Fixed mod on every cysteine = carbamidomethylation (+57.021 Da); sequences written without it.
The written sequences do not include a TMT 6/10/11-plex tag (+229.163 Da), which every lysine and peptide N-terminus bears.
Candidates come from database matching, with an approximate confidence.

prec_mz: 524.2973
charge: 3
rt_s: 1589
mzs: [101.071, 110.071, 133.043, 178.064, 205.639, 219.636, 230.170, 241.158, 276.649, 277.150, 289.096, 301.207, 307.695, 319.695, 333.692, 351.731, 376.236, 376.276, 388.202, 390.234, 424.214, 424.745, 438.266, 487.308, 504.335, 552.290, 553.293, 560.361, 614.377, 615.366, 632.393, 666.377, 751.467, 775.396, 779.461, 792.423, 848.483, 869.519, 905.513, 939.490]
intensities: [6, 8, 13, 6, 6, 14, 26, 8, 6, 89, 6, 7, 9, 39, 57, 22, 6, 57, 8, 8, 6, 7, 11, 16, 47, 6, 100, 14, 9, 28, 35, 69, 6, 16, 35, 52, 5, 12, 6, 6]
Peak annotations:
| m/z | ion |
|---|---|
| 376.276 | y1 |
| 504.335 | y2 |
| 632.393 | y3 |
| 792.423 | y4 |
| 905.513 | y5 |
| 301.207 | b1 |
| 438.266 | b2 |
| 219.636 | b2(2+) |
| 553.293 | b3 |
| 277.150 | b3(2+) |
| 666.377 | b4 |
| 333.692 | b4(2+) |
| 779.461 | b5 |
| 390.234 | b5(2+) |
| 939.490 | b6 |
| 487.308 | y2-NH3 |
| 615.366 | y3-NH3 |
| 775.396 | y4-NH3 |
| 388.202 | y4-NH3(2+) |
| 751.467 | a5 |
| 289.096 | int CQ |
| 101.071 | imm. Q |
| 110.071 | imm. H |
| 133.043 | imm. C(cam) |
| 230.170 | tag ion |
Top candidate: AHDLLCQQK
Confidence in the match: confident
Modifications: only the fixed ones
Monoisotopic mass: 1569.8703 Da
Precursor mass error: -0.1 ppm
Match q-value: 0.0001
Species: Felis catus
Measured neutral mass: 1569.870 Da

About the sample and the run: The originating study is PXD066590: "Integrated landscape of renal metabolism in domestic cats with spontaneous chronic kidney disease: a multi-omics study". The biological material was derived from Felis catus. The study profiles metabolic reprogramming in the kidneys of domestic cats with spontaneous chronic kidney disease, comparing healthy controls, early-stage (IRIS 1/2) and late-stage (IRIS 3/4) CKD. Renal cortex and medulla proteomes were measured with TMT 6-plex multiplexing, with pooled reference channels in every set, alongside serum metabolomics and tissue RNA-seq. Sample details: material: kidney medulla. The proteins underwent trypsin digestion. The peptides were measured on Orbitrap Fusion Lumos.